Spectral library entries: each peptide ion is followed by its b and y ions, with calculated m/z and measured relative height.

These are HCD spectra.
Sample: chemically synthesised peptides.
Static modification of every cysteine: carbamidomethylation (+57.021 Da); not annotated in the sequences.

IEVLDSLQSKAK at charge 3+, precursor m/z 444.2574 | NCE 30
147.113 11 y1
217.142 1 y4++
218.150 15 y2
243.134 75 b2
281.171 1 y5++
337.713 5 y6++
342.202 13 b3
346.245 9 y3
381.229 15 y7++
433.277 37 y4
438.743 22 y8++
455.286 1 b4
495.285 48 y9++
544.819 32 y10++
561.336 43 y5
570.313 1 b5
609.340 18 y11++
657.345 4 b6
674.420 19 y6
761.452 46 y7
876.479 100 y8
989.563 43 y9

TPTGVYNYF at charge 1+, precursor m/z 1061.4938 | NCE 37
199.108 67 b2
300.155 10 b3
329.150 16 y2
357.177 100 b4
456.245 35 b5
619.309 6 b6

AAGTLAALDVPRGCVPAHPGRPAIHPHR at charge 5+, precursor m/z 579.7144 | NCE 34
137.082 1 y3+++
143.081 55 b2
175.119 36 y1
200.103 15 b3
205.119 3 y3++
273.648 1 y4++
301.151 15 b4
379.884 3 y10+++
409.231 13 y3
414.235 7 b5
414.235 7 y7++
425.571 10 y11+++
449.250 1 y12+++
481.601 11 y13+++
485.272 1 b6
520.797 3 y9++
546.290 3 y4
569.323 100 y10++
637.852 15 y11++
671.359 35 y18+++
673.371 8 y12++
704.382 61 y19+++
721.897 37 y13++
730.411 2 y6
742.724 71 y20+++
771.432 2 y14++
775.411 6 b16++
780.419 64 y21+++
804.098 87 y22+++
827.464 11 y7
827.777 82 y23+++
829.445 3 b25+++
865.471 7 y24+++
879.958 4 y16++

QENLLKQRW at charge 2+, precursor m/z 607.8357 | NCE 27
205.097 8 y1
258.108 26 b2
361.198 20 y2
372.151 18 b3
479.285 48 y7++
485.235 23 b4
489.257 66 y3
505.791 42 b8++
543.806 18 y8++
598.320 18 b5
617.352 100 y4
730.436 79 y5
843.520 24 y6
854.473 6 b7
957.563 72 y7
1086.605 8 y8

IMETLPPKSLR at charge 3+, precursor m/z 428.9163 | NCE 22
175.119 2 y1
245.132 13 b2
300.695 1 y5++
349.221 24 y6++
374.174 1 b3
375.235 1 y3
405.763 3 y7++
456.287 9 y8++
475.222 2 b4
520.809 100 y9++
555.815 1 b10++
586.329 90 y10++
600.383 4 y5
697.436 20 y6
810.520 1 y7
911.567 2 y8

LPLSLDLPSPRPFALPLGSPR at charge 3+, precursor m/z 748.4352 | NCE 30
175.119 1 y1
211.144 38 b2
272.172 1 y2
313.685 3 y6++
324.228 10 b3
411.260 10 b4
524.344 3 b5
529.309 1 y5
626.362 7 y6
639.371 15 b6
654.383 5 y12++
697.899 4 y13++
739.446 1 y7
746.425 92 y14++
752.455 4 b7
752.930 3 b14++
802.967 62 y15++
860.481 59 y16++
917.023 29 y17++
960.539 100 y18++
1017.081 63 y19++
1054.604 2 y10
1065.607 17 y20++